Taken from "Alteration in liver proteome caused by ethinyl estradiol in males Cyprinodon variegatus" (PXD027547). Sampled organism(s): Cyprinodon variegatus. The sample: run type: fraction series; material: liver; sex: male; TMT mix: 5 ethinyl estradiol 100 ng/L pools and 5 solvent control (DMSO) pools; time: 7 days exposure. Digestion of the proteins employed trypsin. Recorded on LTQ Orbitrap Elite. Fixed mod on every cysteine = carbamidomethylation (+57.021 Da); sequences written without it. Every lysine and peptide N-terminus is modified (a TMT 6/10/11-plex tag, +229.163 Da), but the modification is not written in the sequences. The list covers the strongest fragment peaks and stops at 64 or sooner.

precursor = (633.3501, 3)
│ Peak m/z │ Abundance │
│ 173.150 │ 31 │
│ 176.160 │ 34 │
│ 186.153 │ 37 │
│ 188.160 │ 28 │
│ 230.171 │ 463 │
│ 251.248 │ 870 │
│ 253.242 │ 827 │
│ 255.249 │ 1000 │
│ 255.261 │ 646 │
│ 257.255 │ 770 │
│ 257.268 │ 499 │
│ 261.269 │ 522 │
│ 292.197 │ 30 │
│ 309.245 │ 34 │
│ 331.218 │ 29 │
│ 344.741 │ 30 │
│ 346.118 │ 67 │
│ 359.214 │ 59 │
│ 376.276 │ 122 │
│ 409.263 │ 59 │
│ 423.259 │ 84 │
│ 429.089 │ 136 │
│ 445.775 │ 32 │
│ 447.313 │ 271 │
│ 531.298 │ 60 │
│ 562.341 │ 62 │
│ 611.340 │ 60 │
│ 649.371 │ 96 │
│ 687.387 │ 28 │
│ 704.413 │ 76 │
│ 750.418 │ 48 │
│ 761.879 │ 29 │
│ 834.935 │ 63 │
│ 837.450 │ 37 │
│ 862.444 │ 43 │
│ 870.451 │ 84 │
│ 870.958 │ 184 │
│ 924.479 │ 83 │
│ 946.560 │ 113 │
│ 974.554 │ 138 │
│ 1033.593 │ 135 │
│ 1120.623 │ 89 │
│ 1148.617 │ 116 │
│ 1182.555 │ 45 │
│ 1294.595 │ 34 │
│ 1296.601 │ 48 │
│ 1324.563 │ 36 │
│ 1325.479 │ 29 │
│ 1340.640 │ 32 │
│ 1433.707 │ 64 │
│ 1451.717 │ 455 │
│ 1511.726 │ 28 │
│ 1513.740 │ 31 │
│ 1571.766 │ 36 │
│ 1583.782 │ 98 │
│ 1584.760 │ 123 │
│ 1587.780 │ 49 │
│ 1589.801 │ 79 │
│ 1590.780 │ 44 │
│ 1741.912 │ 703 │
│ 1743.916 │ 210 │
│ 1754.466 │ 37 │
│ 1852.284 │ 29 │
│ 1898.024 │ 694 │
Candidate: EKEESSTSDAK (99%)
Molecular formula: C71[13C]12H139N16[15N]3O30
Intensity explained: 28%
Backbone bonds with an ion: 10 of 10
Residues whose order the peaks leave open: none
Assigned peaks:
precursor 1898.024
cleaved tag 230.171
b9 1451.717
y2 447.313
b4 974.554
y1 376.276
b6 1148.617
a4 946.560
y4 649.371
a6 1120.623
b3++ 423.259
y7 924.479
b9-H2O 1433.707
y3 562.341
b5++ 531.298
b1 359.214
y5 750.418
y9 1182.555
y6 837.450
b10++ 761.879
a1 331.218